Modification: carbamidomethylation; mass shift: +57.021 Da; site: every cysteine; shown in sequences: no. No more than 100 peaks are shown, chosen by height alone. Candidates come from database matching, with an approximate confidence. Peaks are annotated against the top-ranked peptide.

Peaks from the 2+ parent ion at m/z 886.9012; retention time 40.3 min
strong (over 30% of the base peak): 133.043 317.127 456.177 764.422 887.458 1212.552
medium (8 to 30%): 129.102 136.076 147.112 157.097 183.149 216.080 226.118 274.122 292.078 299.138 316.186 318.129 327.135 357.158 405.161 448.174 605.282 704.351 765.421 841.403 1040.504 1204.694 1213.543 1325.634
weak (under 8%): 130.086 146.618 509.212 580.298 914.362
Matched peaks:
y1 +K	147.112
y5	605.282
y6 +V	704.351
y7 +H	841.403
y9 +AQ	1040.504
y11 +GD	1212.552
y12 +L	1325.634
b1 +[+43.0058]-I	157.097
b2 +C	317.127
b3 +M	448.174
y1-NH3	130.086
a1	129.102
int. CM	292.078
int. CML	405.161
imm(C(cam))	133.043
b2+i	318.129
Sequence: [+43.0058]-ICMLGDAQHVEEAEK (85%)
Modified residues: carbamylation on the N-terminus
Chemical formula: C72H117N21O27S2
Error: +0.5 ppm
Explained intensity: 55%

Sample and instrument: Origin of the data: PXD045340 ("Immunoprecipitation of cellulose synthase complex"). Taxon: Arabidopsis thaliana. Proteolysis was carried out with trypsin. MS2 spectra: HCD, acquired on Q Exactive.